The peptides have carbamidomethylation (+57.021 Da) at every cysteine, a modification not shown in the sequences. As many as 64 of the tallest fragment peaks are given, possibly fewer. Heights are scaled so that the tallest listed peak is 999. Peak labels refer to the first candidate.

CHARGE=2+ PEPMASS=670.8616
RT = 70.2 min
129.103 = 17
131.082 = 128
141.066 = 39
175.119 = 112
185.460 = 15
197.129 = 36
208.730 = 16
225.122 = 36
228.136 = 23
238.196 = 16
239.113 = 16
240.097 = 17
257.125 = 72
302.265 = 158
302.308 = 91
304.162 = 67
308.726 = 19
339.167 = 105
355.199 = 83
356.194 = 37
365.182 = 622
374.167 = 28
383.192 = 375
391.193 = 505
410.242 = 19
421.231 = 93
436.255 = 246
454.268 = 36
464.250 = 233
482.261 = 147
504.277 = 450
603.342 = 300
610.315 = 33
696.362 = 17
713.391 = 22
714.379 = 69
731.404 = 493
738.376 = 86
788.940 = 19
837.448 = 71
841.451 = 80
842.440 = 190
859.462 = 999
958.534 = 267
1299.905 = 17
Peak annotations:
y1 +R 175.119
y2 +E 304.162
y3 +S 391.193
y4 +I 504.277
y5 +V 603.342
y6 +Q 731.404
y7 +Q 859.462
y8 +V 958.534
b2 +[Gln->pyro-Glu]-QL 225.122
b4 +GT 383.192
b5 +V 482.261
b6 +Q 610.315
b7 +Q 738.376
b8 +V 837.448
y3-17 374.167
y6-18 713.391
y6-17 714.379
y7-18 841.451
y7-17 842.440
y7-18^2 421.231
b4-18 365.182
b5-18 464.250
a2 197.129
a4 355.199
a5 454.268
internal VQ 228.136
internal QQ 257.125
internal VQQ 356.194
Peptide call: [Gln->pyro-Glu]-QLGTVQQVISER
Conf.: secure, 99%
Mods: cyclisation to pyroglutamate on the N-terminus | Theoretical neutral mass: 1339.7096 Da | Error: -0.7 ppm | Intensity explained: 85% | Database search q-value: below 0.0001 | Source protein: Collagen alpha-3(VI) chain (COL6A3, P12111)

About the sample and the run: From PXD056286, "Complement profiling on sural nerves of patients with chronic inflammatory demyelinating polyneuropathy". The sample originates from Homo sapiens. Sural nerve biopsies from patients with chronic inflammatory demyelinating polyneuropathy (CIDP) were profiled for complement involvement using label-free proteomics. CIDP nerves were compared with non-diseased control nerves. Experimental condition: material: sural nerve. The digesting enzyme was trypsin. Peptides were fragmented with HCD and the spectra were recorded on Q Exactive HF.